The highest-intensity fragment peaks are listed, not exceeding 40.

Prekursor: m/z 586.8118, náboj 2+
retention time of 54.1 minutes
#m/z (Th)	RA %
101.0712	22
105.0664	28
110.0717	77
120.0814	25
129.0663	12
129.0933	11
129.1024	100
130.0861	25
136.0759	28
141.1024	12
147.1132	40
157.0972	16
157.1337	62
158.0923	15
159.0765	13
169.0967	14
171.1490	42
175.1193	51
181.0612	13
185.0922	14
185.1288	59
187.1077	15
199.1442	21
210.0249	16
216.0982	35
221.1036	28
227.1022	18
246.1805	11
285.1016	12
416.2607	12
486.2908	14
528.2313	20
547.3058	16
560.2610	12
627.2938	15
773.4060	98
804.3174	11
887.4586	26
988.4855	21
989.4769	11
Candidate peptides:
- LASQPETEAVK (prob. 99%)
PTMs: none
Molecular formula: C50H85N13O19
Calculated monoisotopic mass: 1171.6085 Da
Precursor error: +0.5 ppm
Share of listed intensity explained: 45%
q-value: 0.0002
From protein: ABC transporter, substrate-binding protein, family 5 (L490_0689, A0ABR4RHN7)
Protein positions: 173-183
Protein's organism: Bordetella bronchiseptica
Observed mass: 1171.609 Da
Explained peaks: 129.1024 -> y1-H2O, 773.4060 -> y7, 157.1337 -> a2, 185.1288 -> b2, 147.1132 -> y1, 130.0861 -> y1-NH3, 101.0712 -> immonium Q, 988.4855 -> y9, 528.2313 -> int PETEA, 547.3058 -> y5, 627.2938 -> int PETEAV, 246.1805 -> y2

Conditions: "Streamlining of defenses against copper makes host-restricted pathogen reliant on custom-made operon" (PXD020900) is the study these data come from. Taxon: Bordetella bronchiseptica. Conditions of this sample: material: cells; medium: Stainer-Scholte medium. Proteins were proteolysed with trypsin. The instrument in this experiment was Q Exactive.